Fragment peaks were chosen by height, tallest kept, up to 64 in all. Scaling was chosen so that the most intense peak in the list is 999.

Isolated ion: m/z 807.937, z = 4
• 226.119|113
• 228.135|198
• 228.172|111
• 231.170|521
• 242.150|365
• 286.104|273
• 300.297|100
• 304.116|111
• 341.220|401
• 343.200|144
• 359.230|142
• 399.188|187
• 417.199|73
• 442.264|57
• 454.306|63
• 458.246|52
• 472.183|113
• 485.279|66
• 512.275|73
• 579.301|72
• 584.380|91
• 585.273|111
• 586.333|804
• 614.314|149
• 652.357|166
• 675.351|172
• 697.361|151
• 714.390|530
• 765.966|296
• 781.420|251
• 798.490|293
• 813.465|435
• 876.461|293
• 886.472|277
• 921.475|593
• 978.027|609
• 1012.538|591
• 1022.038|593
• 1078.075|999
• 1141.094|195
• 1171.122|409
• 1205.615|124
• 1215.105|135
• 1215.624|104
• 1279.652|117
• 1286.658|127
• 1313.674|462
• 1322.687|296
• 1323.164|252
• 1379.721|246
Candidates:
* VKDLKLDTDEEKENLALSLWSESLIQVL - very likely
Modified residues: none | Elemental formula: C144H238N34O49 | Calculated mass: 3227.7177 Da | Measured neutral mass: 3227.719 Da | Order not fixed by the main ion series: V1-K2, L4-K5, L6-E10, K12-A16, S18-L19, S21-S23, V27-L28
Assigned peaks: 228.135 -> int. NL, 228.172 -> b2, 231.170 -> y2, 242.150 -> int. IQ, 286.104 -> int. SES-H2O, 304.116 -> int. SES, 341.220 -> y3-H2O, 343.200 -> b3, 359.230 -> y3, 417.199 -> int. SESL, 442.264 -> int. SLIQ, 454.306 -> y4-H2O, 579.301 -> b10++, 584.380 -> b5, 652.357 -> b17+++, 921.475 -> b16++, 978.027 -> b17++, 1012.538 -> b18-H2O++, 1078.075 -> b19++, 1171.122 -> b20++, 1205.615 -> b21-H2O++, 1286.658 -> b11, 1313.674 -> b23-H2O++, 1322.687 -> b23++, 1323.164 -> y23++

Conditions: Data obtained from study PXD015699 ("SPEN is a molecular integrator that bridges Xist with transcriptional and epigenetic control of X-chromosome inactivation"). The analysed material came from Mus musculus. Sample details: material: nuclear extract; extract: GFP-trap immunoprecipitate. Peptides were produced with trypsin as the protease. Instrument: Q Exactive HF-X (fragmentation by HCD).